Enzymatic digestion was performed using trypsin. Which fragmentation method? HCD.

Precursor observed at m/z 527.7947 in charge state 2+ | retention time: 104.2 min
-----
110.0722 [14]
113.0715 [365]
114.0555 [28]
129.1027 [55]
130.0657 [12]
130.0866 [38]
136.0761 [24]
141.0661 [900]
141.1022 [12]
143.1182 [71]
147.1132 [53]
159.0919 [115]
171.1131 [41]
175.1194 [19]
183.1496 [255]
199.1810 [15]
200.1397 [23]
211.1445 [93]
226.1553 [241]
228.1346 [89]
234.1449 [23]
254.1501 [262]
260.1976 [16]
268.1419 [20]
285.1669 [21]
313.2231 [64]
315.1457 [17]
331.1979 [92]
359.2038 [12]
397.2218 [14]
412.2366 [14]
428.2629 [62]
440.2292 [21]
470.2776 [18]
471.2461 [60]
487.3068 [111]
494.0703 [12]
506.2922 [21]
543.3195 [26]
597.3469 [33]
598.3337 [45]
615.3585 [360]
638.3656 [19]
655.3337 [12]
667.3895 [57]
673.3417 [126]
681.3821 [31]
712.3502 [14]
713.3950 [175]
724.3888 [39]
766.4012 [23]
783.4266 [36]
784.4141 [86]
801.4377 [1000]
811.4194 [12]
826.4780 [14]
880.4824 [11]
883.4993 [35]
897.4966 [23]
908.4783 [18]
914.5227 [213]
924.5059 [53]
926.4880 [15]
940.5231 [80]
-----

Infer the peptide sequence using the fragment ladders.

The precursor at m/z 527.7947 with charge 2+ has a neutral mass of 1053.575 Da.

Beginning at water plus a proton (19.018), read the y ions from the C-terminus:
y1 147.1132: +128.0954 = K
y2 234.1449: +87.0317 = S
y3 331.1979: +97.0530 = P
y5 615.3585: +284.1606 = maybe Q + R; order not shown
y6 801.4377: +186.0792 = W
y7 914.5227: +113.0850 = L/I
Delta (MH+ - last y): 140.06 = P with the terminal +43.01

b series, read from the N-terminus, starting from a proton (1.007):
b1 141.0661: +140.0588 = P with the terminal +43.01
b2 254.1501: +113.0840 = L/I
b3 440.2292: +186.0791 = W
b5 724.3888: +284.1596 = maybe Q + R; order not shown
b7 908.4783: +184.0895 = maybe P + S; order not shown
Whole peptide (MH+, less water) minus the last b ion: 128.09 = K

Partial sequence: [Carbamyl]-PLW[284.1596]PSK. Leu and Ile weigh the same, so both are written L.

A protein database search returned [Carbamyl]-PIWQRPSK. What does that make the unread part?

Gap 284.1596 -> QR (284.160)
Peptide mass: 1053.572 Da (calculated).

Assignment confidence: very high
Marked peaks:
801.4377  y6+
141.0661  b1+
113.0715  a1+
615.3585  y5+
254.1501  b2+
226.1553  a2+
914.5227  y7+
159.0919  imm W
331.1979  y3+
784.4141  y6-NH3+
471.2461  internal WQR
129.1027  y1-H2O+
147.1132  y1+
598.3337  y5-NH3+
724.3888  b5+
130.0866  y1-NH3+
783.4266  y6-H2O+
597.3469  y5-H2O+
897.4966  y7-NH3+
234.1449  y2+
440.2292  b3+
285.1669  internal QR
908.4783  b7+
470.2776  y4-NH3+
315.1457  internal WQ
412.2366  a3+
880.4824  a7+